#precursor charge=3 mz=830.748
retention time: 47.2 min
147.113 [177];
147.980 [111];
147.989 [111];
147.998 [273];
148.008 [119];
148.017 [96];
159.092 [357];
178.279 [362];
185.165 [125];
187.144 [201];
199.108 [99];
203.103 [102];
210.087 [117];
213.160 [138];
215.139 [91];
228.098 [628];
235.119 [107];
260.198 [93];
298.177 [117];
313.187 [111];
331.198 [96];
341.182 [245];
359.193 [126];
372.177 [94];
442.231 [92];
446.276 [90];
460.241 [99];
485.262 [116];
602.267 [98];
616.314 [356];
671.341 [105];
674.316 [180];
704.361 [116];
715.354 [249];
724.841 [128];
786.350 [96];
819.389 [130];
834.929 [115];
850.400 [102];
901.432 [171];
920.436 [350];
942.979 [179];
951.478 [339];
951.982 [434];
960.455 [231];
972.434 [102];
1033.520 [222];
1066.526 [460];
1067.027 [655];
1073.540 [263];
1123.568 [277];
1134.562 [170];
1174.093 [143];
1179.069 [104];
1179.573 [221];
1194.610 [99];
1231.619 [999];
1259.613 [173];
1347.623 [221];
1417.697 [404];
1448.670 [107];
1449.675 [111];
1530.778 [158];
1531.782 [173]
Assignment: [Carbamyl]-TTITEPHHIWPTLTDEEWIK
Reliability: 0.85
Chemical formula: C114H168N28O35
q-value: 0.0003
Organism: Homo sapiens
Observed mass: 2489.222 Da
Annotation: 147.113 = y1, 159.092 = immonium W, 187.144 = int. TI-CO, 199.108 = int. PT, 215.139 = int. TI, 228.098 = b2-H2O, 235.119 = int. PH, 260.198 = y2, 331.198 = a3, 341.182 = b3-H2O, 359.193 = b3, 372.177 = int. PHH, 442.231 = b4-H2O, 446.276 = y3, 460.241 = b4, 485.262 = int. PHHI, 616.314 = y10²⁺, 671.341 = int. PHHIW, 704.361 = y5, 819.389 = y6, 920.436 = y7, 951.478 = y15²⁺, 951.982 = y15²⁺ 13C, 960.455 = b8, 1033.520 = y8, 1066.526 = y17²⁺, 1067.027 = y17²⁺ 13C, 1073.540 = b9, 1134.562 = y9, 1231.619 = y10, 1259.613 = b10, 1417.697 = y11, 1530.778 = y12, 1531.782 = y12 13C

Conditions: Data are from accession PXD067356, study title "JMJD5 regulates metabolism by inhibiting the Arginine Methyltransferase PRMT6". Organisms in this study: Homo sapiens and Mus musculus. The sample: genotype: JMJD5 wild type. Proteolysis: trypsin. Which instrument and fragmentation? Orbitrap Fusion Lumos and HCD.